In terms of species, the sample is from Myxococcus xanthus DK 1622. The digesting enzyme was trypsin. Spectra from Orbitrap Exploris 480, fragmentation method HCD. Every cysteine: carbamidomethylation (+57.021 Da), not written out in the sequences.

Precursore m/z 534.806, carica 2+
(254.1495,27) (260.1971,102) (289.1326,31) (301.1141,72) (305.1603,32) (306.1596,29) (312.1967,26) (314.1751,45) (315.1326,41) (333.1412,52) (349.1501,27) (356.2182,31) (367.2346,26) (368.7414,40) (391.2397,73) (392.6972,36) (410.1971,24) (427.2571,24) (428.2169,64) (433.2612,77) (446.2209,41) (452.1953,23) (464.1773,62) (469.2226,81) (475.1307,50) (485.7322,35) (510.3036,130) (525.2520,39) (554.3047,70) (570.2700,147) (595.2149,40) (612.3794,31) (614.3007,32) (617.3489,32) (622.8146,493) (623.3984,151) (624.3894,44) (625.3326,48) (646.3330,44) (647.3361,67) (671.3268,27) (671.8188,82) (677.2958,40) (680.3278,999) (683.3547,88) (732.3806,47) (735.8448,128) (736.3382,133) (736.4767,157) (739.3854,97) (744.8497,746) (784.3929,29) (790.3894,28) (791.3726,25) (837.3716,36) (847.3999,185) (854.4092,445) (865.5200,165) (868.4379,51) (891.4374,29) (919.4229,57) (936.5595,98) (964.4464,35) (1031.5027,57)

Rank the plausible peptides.
  AGKGPVLLEAN | 0.98

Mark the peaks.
{"b7²⁺": 312.1967, "y3-H2O": 315.1326, "y3": 333.1412, "b8²⁺": 368.7414, "y4-H2O": 428.2169, "b9²⁺": 433.2612, "y4": 446.2209, "b6": 510.3036, "b7": 623.3984, "b8": 736.4767, "b9": 865.5200, "b10": 936.5595}